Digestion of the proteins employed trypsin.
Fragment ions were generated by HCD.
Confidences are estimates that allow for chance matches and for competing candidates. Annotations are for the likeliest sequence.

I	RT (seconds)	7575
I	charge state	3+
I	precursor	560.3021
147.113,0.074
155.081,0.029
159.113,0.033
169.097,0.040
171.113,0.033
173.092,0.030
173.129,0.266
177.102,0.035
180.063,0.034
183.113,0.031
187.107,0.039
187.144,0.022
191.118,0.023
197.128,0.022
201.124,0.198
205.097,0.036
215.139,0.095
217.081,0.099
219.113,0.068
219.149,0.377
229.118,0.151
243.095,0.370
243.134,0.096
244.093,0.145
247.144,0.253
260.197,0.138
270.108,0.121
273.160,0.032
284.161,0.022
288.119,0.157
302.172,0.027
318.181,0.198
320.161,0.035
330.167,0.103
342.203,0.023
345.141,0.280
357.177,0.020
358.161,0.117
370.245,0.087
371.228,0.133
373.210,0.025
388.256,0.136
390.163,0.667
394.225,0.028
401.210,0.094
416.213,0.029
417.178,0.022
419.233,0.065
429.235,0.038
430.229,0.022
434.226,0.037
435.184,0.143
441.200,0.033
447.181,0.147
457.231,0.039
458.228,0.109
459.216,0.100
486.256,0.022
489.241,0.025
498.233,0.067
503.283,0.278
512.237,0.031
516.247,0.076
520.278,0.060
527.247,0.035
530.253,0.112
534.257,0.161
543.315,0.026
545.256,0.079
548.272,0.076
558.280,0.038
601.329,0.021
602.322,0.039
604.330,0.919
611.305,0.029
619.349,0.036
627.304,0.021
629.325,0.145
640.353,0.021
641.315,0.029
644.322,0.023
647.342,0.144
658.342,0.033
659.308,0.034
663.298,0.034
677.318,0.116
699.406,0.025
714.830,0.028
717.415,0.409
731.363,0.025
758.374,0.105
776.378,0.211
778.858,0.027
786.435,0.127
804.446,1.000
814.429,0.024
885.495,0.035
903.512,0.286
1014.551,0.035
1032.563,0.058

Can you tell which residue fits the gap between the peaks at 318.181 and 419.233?
Gap 101.052: threonine (T), residue mass 101.048.

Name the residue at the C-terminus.
The residue is lysine (K).

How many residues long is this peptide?
The peptide has 15 residues.

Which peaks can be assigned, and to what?
mz,ion
147.113,y1 +K
260.197,y2 +I
388.256,y3 +Q
503.283,y4 +D
604.330,y5 +T
717.415,y6 +L
804.446,y7 +S
903.512,y8 +V
1032.563,y9 +E
247.144,b2 +VF
318.181,b3 +A
419.233,b4 +T
534.257,b5 +D
647.342,b6 +L
776.378,b7 +E
370.245,y3-H2O
371.228,y3-NH3
486.256,y4-NH3
699.406,y6-H2O
786.435,y7-H2O
885.495,y8-H2O
1014.551,y9-H2O
516.247,b5-H2O
629.325,b6-H2O
758.374,b7-H2O
219.149,a2
619.349,a6
155.081,int AT-H2O
159.113,int VS-CO
169.097,int VS-H2O
173.092,int AT
173.129,int SL-CO
183.113,int SL-H2O
187.107,int VS
187.144,int LT-CO
191.118,int FA-CO
197.128,int LT-H2O
201.124,int SL
215.139,int LT
217.081,int TD
219.113,int FA
229.118,int DL
243.134,int LE
244.093,int DQ
270.108,int ATD-H2O
284.161,int SLT-H2O
288.119,int ATD
302.172,int SLT
320.161,int FAT
330.167,int TDL
342.203,int LEV
345.141,int TDQ
357.177,int DQI
358.161,int DLE
429.235,int LEVS
457.231,int DLEV
458.228,int LTDQ

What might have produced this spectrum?
VFATDLEVSLTDQIK
Certainty: 99%

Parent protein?
Beta sliding clamp (AZI86_06630, A0A150WQV9, Bdellovibrio bacteriovorus), residues 44 to 58 (other genes whose proteins hold it: 1).